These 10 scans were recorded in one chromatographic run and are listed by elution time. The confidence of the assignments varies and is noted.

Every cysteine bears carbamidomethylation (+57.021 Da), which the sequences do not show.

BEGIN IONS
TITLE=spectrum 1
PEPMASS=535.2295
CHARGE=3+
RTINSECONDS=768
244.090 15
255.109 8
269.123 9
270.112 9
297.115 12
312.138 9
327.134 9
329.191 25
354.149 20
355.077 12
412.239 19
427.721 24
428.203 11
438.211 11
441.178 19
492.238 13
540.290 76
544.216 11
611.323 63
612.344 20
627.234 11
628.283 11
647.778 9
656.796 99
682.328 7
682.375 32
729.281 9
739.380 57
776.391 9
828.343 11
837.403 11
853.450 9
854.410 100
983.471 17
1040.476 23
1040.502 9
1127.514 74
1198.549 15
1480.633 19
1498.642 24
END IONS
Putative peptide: none found

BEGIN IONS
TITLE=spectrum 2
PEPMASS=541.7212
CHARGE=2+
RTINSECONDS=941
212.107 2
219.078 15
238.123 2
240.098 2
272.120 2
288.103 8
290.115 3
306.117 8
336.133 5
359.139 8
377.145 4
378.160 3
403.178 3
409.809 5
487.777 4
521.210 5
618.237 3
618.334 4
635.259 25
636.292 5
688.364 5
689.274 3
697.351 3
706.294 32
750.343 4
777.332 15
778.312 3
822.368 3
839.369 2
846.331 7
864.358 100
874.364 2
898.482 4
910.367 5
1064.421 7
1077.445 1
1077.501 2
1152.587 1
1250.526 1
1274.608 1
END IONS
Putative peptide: no reliable match

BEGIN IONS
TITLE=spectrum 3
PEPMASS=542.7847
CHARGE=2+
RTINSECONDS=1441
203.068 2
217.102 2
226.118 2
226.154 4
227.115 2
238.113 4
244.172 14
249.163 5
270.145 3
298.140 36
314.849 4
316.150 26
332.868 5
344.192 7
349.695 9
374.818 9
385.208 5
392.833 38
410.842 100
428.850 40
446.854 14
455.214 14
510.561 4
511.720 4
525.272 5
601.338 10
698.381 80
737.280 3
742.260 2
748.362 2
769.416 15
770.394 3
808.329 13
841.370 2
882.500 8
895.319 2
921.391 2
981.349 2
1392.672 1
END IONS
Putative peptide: DSLAPASAQPK
How sure: 0.85
Molecular formula: C46H77N13O17; Residues whose order the peaks leave open: D1-S2, A6-K11
Fragment assignments: 203.068 [b2]; 226.154 [y2-H2O]; 298.140 [b3-H2O]; 316.150 [b3]; 349.695 [y7 2+]; 385.208 [y8 2+]; 601.338 [y6]; 698.381 [y7]; 769.416 [y8]; 882.500 [y9]

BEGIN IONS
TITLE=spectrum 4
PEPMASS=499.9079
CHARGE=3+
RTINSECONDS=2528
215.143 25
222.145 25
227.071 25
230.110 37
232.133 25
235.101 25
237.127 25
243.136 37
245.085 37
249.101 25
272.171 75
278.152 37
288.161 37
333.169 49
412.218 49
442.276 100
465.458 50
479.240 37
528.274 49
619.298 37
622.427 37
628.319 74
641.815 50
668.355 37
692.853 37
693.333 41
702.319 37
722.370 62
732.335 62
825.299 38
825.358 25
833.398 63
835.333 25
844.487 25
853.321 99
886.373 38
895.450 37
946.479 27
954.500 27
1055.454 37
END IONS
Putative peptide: not identified

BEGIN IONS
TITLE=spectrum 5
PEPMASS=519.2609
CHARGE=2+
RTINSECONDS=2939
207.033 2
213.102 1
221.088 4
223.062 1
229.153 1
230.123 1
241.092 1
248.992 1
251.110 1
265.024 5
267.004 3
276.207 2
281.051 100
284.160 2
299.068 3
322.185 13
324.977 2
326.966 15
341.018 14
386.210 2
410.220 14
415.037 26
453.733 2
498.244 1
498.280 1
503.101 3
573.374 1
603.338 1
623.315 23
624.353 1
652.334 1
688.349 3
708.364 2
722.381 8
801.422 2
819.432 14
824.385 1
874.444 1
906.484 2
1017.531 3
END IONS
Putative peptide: MSPVSVDFR
How sure: 0.90
Molecular formula: C45H72N12O14S; Residues whose order the peaks leave open: S5-D7, F8-R9
Fragment assignments: 284.160 [int(SPV)]; 322.185 [y2]; 410.220 [y7 2+]; 453.733 [y8 2+]; 623.315 [y5]; 722.381 [y6]; 801.422 [y7-H2O]; 819.432 [y7]

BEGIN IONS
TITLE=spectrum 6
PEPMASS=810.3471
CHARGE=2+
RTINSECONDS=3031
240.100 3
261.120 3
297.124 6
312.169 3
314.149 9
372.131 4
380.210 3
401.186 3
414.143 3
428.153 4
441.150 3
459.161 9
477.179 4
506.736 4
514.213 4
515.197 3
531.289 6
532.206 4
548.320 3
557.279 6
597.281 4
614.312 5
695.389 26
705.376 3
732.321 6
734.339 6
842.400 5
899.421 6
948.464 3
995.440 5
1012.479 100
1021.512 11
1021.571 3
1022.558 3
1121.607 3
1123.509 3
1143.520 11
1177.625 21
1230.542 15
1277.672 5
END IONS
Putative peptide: SGGGMSMP(ox)GPMGPMGPR
How sure: 0.90
Molecular formula: C64H106N20O21S4; Residues whose order the peaks leave open: S1-M5, P10-M11, P13-R17
Fragment assignments: 312.169 [y3-NH3]; 372.131 [b5-H2O]; 459.161 [b6-H2O]; 477.179 [b6]; 506.736 [y10 2+]; 514.213 [int(PMGPM)]; 557.279 [y5]; 597.281 [y6-NH3]; 614.312 [y6]; 842.400 [y8]; 899.421 [y9]; 995.440 [y10-NH3]; 1012.479 [y10]; 1143.520 [y11]; 1230.542 [y12]

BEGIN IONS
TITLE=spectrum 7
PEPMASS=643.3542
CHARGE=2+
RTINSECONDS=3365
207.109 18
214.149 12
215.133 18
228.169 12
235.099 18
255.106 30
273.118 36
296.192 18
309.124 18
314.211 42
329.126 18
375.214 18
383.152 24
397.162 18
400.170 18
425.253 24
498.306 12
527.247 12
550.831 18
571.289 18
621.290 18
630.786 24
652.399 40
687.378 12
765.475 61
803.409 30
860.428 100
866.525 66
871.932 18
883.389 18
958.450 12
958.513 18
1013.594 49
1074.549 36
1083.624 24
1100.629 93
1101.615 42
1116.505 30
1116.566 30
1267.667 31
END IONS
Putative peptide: GQSFTINLHLR
How sure: 0.99
Molecular formula: C57H92N18O16; Residues whose order the peaks leave open: G1-Q2, N7-R11
Fragment assignments: 255.106 [b3-H2O]; 273.118 [b3]; 425.253 [y7-NH3 2+]; 652.399 [y5]; 765.475 [y6]; 866.525 [y7]; 1013.594 [y8]; 1100.629 [y9]

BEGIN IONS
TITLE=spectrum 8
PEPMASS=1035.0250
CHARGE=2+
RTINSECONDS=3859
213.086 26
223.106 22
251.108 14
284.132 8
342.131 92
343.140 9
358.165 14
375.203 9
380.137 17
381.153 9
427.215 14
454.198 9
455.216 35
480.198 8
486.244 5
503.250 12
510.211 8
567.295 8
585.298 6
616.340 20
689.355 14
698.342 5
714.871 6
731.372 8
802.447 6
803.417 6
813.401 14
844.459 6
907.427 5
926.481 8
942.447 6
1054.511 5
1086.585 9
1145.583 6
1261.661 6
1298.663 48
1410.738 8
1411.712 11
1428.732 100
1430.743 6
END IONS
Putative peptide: SVPDEIPADSTLLDLQNNK
How sure: 0.90
Molecular formula: C88H145N23O34; Residues whose order the peaks leave open: S1-I6, P7-L12, N17-K19
Fragment assignments: 342.131 [int(PDE)]; 358.165 [y3-NH3]; 375.203 [y3]; 455.216 [int(PDEI)]; 503.250 [y4]; 510.211 [b5-H2O]; 616.340 [y5]; 714.871 [y13 2+]; 731.372 [y6]; 844.459 [y7]; 1410.738 [y13-H2O]; 1411.712 [y13-NH3]; 1428.732 [y13]

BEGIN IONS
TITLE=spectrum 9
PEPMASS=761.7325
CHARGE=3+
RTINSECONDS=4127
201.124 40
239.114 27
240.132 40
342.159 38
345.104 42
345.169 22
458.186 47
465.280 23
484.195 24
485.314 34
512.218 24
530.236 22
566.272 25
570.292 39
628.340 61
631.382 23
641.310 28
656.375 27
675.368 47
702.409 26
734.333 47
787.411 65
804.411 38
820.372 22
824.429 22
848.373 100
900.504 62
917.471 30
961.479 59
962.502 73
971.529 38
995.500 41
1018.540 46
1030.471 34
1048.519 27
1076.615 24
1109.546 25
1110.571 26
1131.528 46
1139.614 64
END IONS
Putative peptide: none found

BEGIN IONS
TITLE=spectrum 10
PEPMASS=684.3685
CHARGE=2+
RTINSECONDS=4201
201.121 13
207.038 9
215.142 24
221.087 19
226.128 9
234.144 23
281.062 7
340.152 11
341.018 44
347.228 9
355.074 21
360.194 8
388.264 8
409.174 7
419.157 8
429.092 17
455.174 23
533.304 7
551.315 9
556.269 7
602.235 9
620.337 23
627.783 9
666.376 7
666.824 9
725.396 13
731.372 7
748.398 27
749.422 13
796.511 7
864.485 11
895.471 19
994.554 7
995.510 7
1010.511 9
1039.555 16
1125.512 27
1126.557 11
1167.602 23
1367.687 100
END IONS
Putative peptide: not identified

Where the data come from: Organism: Oncorhynchus mykiss. Rainbow trout were bath-exposed to Yersinia ruckeri biotype 1 (CSF007-82) or biotype 2 (A7959-11), or mock-exposed to sterile broth, and the posterior intestinal mucosa was sampled to profile proteome changes. Pools of three fish form three biological replicates per group; these runs are the information-dependent acquisition runs at 3 days post exposure. Digestion of the proteins employed trypsin. Acquisition instrument: TripleTOF 5600.